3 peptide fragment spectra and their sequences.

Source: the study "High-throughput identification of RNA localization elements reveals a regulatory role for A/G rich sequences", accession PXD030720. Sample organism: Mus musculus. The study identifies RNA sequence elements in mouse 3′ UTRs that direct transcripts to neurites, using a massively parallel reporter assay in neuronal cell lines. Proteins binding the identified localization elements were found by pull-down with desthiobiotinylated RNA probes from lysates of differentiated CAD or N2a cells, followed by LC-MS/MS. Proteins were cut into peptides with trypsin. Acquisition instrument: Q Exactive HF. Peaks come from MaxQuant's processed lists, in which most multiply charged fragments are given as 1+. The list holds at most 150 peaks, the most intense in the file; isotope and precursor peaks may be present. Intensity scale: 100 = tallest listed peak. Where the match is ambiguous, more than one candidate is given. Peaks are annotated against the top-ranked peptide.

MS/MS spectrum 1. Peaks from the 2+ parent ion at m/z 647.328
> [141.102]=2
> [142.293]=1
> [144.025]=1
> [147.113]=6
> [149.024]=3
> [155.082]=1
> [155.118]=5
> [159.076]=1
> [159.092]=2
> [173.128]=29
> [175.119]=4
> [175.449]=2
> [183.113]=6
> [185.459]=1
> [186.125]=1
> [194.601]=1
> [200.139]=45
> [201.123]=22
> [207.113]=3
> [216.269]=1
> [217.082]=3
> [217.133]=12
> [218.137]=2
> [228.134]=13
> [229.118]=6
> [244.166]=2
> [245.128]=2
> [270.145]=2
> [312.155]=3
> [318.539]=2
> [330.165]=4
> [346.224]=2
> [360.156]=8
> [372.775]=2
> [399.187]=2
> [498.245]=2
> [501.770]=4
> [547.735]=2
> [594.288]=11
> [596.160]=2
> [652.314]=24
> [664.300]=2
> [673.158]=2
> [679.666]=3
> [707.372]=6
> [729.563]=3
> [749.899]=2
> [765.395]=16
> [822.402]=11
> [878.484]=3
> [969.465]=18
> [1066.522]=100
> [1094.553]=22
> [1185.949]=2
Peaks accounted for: 147.113 (y1); 159.092 (Imm-W); 200.139 (a2); 201.123 (int DL-CO); 217.133 (int PF-CO); 218.137 (int PF-CO M+1); 228.134 (b2); 229.118 (int DL); 245.128 (int PF); 312.155 (int DLT-H2O); 330.165 (int DLT); 360.156 (int PFD); 594.288 (y4); 707.372 (y5); 822.402 (y6); 969.465 (y7); 1066.522 (y8)
Peptide call: NLPFDLTW[Dioxidation]QK (85%)

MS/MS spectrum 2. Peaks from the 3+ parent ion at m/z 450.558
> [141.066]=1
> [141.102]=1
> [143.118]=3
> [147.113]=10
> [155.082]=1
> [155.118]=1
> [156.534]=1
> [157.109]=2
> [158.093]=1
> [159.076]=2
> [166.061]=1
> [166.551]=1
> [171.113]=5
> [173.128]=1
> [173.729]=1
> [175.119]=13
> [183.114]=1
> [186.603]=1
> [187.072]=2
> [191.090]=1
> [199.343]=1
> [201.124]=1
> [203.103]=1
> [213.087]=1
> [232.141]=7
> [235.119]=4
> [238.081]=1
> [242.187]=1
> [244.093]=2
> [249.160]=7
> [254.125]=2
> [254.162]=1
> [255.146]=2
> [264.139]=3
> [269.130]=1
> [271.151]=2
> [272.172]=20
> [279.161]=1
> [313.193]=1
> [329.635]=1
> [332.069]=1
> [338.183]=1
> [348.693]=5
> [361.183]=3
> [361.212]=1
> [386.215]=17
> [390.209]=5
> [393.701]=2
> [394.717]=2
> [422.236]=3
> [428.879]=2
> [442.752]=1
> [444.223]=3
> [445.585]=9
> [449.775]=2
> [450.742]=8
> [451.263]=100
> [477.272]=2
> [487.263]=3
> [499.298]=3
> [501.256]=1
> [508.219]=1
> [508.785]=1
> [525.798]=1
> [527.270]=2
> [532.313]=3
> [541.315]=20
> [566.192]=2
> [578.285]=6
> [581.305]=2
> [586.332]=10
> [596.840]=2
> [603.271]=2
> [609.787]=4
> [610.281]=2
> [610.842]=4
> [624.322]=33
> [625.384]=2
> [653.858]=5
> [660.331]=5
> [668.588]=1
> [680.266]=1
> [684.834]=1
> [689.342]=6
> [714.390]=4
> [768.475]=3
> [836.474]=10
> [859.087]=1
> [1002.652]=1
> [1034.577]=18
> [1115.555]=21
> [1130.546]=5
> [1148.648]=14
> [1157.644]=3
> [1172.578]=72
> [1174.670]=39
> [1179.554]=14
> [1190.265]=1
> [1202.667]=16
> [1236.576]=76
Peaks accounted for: 143.118 (a2); 157.109 (y1-H2O); 158.093 (y1-NH3); 171.113 (b2); 175.119 (y1); 232.141 (y2); 348.693 (b8-H2O++); 361.183 (y3); 386.215 (int GSGR[Dimethyl]); 444.223 (y4-CH4SO); 499.298 (b5); 508.219 (y4); 609.787 (y12-H2O++); 714.390 (b8); 1115.555 (y11-CH4SO); 1172.578 (y12-CH4SO); 1179.554 (y11); 1236.576 (y12)
Peptide call: LGSGR[Dimethyl]GTGQM[Oxidation]EGR (85%)

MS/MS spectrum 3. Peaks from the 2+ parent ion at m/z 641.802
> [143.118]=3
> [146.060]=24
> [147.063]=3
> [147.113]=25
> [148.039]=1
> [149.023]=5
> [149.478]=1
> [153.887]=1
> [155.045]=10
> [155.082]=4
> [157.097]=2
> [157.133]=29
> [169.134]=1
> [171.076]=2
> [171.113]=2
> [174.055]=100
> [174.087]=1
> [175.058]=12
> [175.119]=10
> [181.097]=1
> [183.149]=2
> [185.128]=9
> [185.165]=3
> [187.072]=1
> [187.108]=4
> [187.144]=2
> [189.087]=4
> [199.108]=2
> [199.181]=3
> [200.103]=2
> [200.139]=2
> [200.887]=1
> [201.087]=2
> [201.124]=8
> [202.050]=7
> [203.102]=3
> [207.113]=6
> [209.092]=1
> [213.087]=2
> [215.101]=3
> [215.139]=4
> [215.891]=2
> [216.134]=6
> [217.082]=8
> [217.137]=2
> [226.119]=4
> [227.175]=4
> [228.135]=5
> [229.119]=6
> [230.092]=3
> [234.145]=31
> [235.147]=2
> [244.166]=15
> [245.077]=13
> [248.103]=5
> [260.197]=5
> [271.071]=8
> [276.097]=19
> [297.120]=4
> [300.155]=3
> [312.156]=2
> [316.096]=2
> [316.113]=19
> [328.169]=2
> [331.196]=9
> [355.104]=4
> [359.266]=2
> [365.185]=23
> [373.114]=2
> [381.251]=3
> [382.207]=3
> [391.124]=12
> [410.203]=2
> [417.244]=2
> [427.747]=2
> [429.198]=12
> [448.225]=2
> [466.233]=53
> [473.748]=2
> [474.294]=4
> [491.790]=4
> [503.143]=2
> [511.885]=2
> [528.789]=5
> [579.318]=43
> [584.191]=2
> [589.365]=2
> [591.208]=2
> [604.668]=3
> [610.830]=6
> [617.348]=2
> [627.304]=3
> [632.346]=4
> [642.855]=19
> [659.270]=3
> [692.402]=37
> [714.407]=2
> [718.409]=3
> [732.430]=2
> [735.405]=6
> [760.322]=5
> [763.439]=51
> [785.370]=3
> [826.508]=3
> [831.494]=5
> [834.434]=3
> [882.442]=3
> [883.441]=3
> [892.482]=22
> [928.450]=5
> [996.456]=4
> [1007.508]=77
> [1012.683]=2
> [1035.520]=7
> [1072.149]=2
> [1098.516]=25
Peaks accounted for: 147.113 (y1); 157.133 (int AL-CO); 185.128 (int AL); 187.144 (int LT-CO); 199.181 (int LL-CO); 201.087 (int EA); 215.139 (int LT); 216.134 (y2-H2O); 217.082 (int DE-CO); 217.137 (y2-H2O M+1); 227.175 (int LL); 234.145 (y2); 235.147 (y2 M+1); 245.077 (int DE); 248.103 (a2); 276.097 (b2); 316.113 (int DEA); 365.185 (y3); 373.114 (b3-H2O); 391.124 (b3); 429.198 (int DEAL); 448.225 (y4-H2O); 466.233 (y4); 579.318 (y5); 591.208 (b5); 692.402 (y6); 763.439 (y7); 892.482 (y8); 1007.508 (y9)
Peptide call: GW[Dioxidation]DEALLTMSK (90%)